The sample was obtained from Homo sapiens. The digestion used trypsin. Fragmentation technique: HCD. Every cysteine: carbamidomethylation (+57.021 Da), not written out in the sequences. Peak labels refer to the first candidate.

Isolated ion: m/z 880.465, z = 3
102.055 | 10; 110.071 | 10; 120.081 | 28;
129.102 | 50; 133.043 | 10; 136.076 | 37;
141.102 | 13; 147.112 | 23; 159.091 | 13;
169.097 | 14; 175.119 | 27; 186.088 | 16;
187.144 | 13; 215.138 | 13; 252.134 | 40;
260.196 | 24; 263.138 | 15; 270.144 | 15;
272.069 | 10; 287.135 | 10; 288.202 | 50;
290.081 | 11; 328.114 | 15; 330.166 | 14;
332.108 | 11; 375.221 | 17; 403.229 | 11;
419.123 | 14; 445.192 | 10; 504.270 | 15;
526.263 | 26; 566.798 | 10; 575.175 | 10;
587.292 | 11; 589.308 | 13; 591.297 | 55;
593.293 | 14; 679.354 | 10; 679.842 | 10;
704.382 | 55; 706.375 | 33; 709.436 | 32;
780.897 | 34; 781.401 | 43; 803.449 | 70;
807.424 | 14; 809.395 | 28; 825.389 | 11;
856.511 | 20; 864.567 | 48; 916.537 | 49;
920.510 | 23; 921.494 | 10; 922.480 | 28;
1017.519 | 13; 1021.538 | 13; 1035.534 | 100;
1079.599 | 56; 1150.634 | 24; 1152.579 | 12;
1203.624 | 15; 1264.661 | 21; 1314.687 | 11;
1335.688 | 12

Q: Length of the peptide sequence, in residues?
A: 24 amino acid residues.

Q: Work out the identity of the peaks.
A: 102.055 E immonium | 120.081 F immonium | 129.102 y1-H2O | 136.076 Y immonium | 141.102 PA-CO internal | 147.112 y1 | 169.097 PA internal | 186.088 AN internal | 187.144 IT-CO internal | 215.138 IT internal | 252.134 PAT-H2O internal | 260.196 y2 | 270.144 PAT internal | 287.135 TAN internal | 330.166 TLD internal | 332.108 SED internal | 375.221 y3 | 445.192 LSED internal | 504.270 y4 | 526.263 PATANA internal | 566.798 b10^2+ | 591.297 y5 | 593.293 b5 | 679.354 b13-H2O^2+ | 679.842 b13-NH3^2+ | 704.382 y6 | 706.375 b6 | 780.897 b15^2+ | 781.401 b15^2+ isotope | 803.449 y7 | 807.424 b7 | 916.537 y8 | 920.510 b8 | 1017.519 b9-H2O | 1035.534 b9 | 1079.599 y9 | 1150.634 y10 | 1203.624 b11

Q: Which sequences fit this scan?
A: KFSTEITLDPATANAYLVLSEDLK 0.99

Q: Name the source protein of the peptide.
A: Probable E3 ubiquitin-protein ligase TRIML1 (TRIML1, Q8N9V2), residues 283 to 306.